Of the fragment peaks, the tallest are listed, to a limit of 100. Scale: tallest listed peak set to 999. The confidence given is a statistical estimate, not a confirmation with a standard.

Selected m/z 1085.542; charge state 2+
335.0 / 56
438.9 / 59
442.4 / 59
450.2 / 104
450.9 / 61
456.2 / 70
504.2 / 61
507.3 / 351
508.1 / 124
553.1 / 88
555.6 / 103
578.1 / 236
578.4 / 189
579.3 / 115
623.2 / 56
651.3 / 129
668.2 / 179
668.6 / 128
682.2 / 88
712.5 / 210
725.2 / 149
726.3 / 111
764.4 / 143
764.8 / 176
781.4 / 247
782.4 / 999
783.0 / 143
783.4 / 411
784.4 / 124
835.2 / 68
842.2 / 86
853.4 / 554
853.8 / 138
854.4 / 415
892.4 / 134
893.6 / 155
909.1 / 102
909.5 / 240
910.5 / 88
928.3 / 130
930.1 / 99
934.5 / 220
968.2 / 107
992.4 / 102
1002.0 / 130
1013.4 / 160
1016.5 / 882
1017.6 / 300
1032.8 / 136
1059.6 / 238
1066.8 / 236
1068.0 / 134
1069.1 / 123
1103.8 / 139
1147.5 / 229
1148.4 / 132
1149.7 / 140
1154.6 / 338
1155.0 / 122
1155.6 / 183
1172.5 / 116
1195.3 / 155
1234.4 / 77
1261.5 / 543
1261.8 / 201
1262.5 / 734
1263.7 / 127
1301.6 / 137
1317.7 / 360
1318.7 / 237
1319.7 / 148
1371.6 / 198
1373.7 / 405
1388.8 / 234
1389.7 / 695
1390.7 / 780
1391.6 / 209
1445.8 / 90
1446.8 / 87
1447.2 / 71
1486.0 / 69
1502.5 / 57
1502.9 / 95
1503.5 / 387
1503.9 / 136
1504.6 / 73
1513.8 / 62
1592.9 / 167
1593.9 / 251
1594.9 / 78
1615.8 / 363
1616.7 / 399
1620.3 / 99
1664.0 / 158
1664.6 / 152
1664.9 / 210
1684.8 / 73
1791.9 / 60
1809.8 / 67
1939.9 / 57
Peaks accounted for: y4+ (450.2), b4+ (456.2), y5+ (507.3), y6+ (578.4), y7+ (725.2), y8-H2O+ or b7-NH3+ (764.4), b7+ (781.4), y8+ (782.4), y9-H2O+ (835.2), y9+ (853.4), b8+ (909.5), b8+ M+1 (910.5), y10+ (1016.5), y10+ M+1 (1017.6), y11+ (1147.5), y11+ M+1 (1148.4), b10+ (1154.6), y12+ (1261.5), b11+ (1317.7), b11+ M+1 (1318.7), b12-NH3+ (1371.6), b12+ (1388.8), y13+ (1389.7), b13+ (1445.8), b13+ M+1 (1446.8), b14+ (1592.9), y15+ (1615.8), y15+ M+1 (1616.7), b15+ (1664.0), y18-H2O+ (1939.9)
Peptide candidates:
1. VLNEVLLQNMYAGFAGSMGR (99%)
Elemental formula: C95H152N26O28S2
Calculated monoisotopic mass: 2169.0711 Da
Explained intensity: 44%
Cleavages seen: 12 of 19
Precursor neutral mass: 2169.069 Da

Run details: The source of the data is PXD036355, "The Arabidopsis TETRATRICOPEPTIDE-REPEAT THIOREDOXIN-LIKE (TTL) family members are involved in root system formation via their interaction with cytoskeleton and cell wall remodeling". The origin of the sample is Arabidopsis thaliana. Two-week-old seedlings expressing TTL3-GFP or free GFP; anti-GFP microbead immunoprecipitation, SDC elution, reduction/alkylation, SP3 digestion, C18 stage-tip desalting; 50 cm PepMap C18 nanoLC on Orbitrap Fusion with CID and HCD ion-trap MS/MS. Conditions of this sample: material: seedlings (2-week-old); extract: anti-GFP immunoprecipitate. Proteins were cut into peptides with trypsin. Instrument = Orbitrap Fusion. Low-resolution MS/MS; allow 0.5 m/z on fragment masses.